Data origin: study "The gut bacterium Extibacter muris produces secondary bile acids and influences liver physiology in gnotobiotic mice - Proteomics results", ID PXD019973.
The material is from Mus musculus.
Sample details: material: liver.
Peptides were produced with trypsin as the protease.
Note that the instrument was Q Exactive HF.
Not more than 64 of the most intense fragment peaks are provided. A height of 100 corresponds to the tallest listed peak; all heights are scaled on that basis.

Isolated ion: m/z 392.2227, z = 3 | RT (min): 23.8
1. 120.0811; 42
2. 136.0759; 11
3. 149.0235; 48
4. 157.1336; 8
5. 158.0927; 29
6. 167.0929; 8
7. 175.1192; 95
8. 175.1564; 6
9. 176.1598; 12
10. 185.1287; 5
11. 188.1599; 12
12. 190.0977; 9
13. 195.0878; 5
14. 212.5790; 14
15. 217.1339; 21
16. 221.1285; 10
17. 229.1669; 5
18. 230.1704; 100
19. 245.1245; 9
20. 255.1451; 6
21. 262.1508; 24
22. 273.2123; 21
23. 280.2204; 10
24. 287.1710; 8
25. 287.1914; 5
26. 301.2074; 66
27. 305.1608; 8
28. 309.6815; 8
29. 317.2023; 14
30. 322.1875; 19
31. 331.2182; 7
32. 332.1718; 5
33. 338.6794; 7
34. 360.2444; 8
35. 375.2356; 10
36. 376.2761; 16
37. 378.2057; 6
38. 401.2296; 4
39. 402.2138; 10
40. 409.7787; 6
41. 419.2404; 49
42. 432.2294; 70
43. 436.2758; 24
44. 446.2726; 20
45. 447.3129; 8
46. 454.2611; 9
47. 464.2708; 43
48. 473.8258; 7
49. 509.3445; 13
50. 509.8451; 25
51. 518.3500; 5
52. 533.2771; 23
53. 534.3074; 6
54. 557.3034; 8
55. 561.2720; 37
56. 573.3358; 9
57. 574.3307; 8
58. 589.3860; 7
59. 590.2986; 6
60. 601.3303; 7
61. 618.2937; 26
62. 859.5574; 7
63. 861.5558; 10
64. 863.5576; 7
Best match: (+229.16)-AYHQALSR - 99%
Modified residues: a TMT 6/10/11-plex tag on the N-terminus; Monoisotopic mass: 1173.6457 Da; Intensity explained: 42%; Backbone bonds with an ion: 7 of 7; Protein match: Perilipin-2 (Plin2, P43883); Species: Mus musculus; Measured neutral mass: 1173.646 Da; Residues whose order the peaks leave open: none
What each peak is:
136.08 imm. Y
158.09 y1-17
175.12 y1
230.17 tag ion
245.12 y2-17
262.15 y2
273.21 a1
301.21 b1
375.24 y3
436.28 a2
446.27 y4
464.27 b2
557.30 y5-17
573.34 a3
574.33 y5
601.33 b3